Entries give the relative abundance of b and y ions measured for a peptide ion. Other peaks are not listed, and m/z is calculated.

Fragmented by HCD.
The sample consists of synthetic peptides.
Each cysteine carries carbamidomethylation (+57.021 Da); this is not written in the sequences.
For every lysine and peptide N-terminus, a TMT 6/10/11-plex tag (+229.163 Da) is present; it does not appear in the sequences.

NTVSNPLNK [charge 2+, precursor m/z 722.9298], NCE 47
901.530 4 <y6>;
842.457 7 <b6>;
814.498 4 <y5>;
745.404 40 <b5>;
700.456 38 <y4>;
631.361 44 <b4>;
544.329 50 <b3>;
490.319 37 <y2>;
445.261 100 <b2>;
376.276 56 <y1>;
344.213 86 <b1>

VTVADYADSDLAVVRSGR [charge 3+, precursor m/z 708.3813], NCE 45
1266.605 5 <b10>;
1174.617 1 <y11>;
1064.546 5 <b8>;
1059.591 3 <y10>;
972.559 2 <y9>;
949.519 4 <b7>;
878.482 14 <b6>;
857.532 6 <y8>;
797.895 1 <y15 2+>;
744.448 4 <y7>;
715.419 100 <b5>;
704.863 7 <y13 2+>;
673.410 4 <y6>;
623.331 2 <y12 2+>;
600.392 20 <b4>;
574.342 4 <y5>;
530.299 14 <y10 2+>;
529.355 32 <b3>;
486.783 2 <y9 2+>;
475.274 2 <y4>;
430.286 37 <b2>;
429.269 42 <y8 2+>;
372.727 6 <y7 2+>;
337.209 3 <y6 2+>;
329.239 33 <b1>;
319.172 17 <y3>;
287.675 2 <y5 2+>;
238.140 1 <y4 2+>;
232.140 5 <y2>;
175.119 23 <y1>

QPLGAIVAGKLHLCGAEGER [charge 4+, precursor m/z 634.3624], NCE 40
1141.542 7 <y10>;
1089.107 2 <y19 2+>;
1040.580 2 <y18 2+>;
1028.458 17 <y9>;
984.038 9 <y17 2+>;
979.614 2 <b8>;
955.528 3 <y16 2+>;
920.009 7 <y15 2+>;
908.577 6 <b7>;
891.399 34 <y8>;
863.467 36 <y14 2+>;
822.522 2 <b12 2+>;
813.933 51 <y13 2+>;
809.508 42 <b6>;
787.444 1 <b19 3+>;
753.992 15 <b11 2+>;
749.904 4 <y11 2+>;
744.429 2 <b18 3+>;
726.407 2 <y19 3+>;
697.450 48 <b10 2+>;
696.424 100 <b5>;
656.361 1 <y17 3+>;
625.387 56 <b4>;
618.284 18 <y6>;
613.675 2 <y15 3+>;
586.378 2 <b13 3+>;
575.980 5 <y14 3+>;
568.366 9 <b3>;
561.263 3 <y5>;
542.958 2 <y13 3+>;
519.279 2 <y12 3+>;
514.733 4 <y9 2+>;
490.226 3 <y4>;
455.282 4 <b2>;
389.661 1 <y7 2+>;
361.183 18 <y3>;
358.229 75 <b1>;
304.162 1 <y2>;
175.119 29 <y1>

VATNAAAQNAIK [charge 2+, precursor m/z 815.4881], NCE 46
1141.616 1 <b10>;
1070.579 6 <b9>;
956.536 7 <b8>;
944.573 2 <y7>;
873.536 5 <y6>;
828.478 17 <b7>;
802.498 4 <y5>;
757.441 42 <b6>;
686.403 62 <b5>;
674.440 11 <y4>;
615.366 78 <b4>;
560.397 15 <y3>;
501.323 35 <b3>;
489.360 23 <y2>;
400.276 65 <b2>;
376.276 69 <y1>;
329.239 100 <b1>

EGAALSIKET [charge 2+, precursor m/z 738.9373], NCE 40
1118.662 9 <y9>;
1061.640 3 <y8>;
990.603 7 <y7>;
919.566 9 <y6>;
871.509 16 <b7>;
806.482 24 <y5>;
758.425 65 <b6>;
719.450 13 <y4>;
679.408 13 <b9 2+>;
671.393 55 <b5>;
614.887 20 <b8 2+>;
606.366 38 <y3>;
558.308 100 <b4>;
531.324 4 <y8 2+>;
487.271 81 <b3>;
460.287 5 <y6 2+>;
416.234 45 <b2>;
359.213 69 <b1>

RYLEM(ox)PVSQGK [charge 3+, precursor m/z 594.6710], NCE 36
1134.618 1 <b7>;
938.497 7 <b5>;
844.509 16 <y6>;
791.461 14 <b4>;
747.456 11 <y5>;
675.358 2 <b9 2+>;
662.419 2 <b3>;
648.388 100 <y4>;
611.329 4 <b8 2+>;
567.813 17 <b7 2+>;
561.356 31 <y3>;
549.335 2 <b2>;
518.278 14 <b6 2+>;
469.752 40 <b5 2+>;
433.297 76 <y2>;
422.758 12 <y6 2+>;
396.234 61 <b4 2+>;
386.271 5 <b1>;
376.276 15 <y1>;
331.713 6 <b3 2+>;
324.698 4 <y4 2+>;
281.182 2 <y3 2+>;
275.171 5 <b2 2+>;
217.152 2 <y2 2+>;
193.639 5 <b1 2+>

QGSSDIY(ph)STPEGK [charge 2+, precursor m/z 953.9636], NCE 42
1248.535 1 <b9>;
1203.586 3 <y8>;
1147.487 2 <b8>;
1090.502 2 <y7>;
1060.455 4 <b7>;
847.472 12 <y6>;
817.425 20 <b6>;
760.440 11 <y5>;
704.341 100 <b5>;
659.393 89 <y4>;
589.314 10 <b4>;
562.340 7 <y3>;
502.282 25 <b3>;
433.297 69 <y2>;
415.250 21 <b2>;
376.276 24 <y1>;
358.229 52 <b1>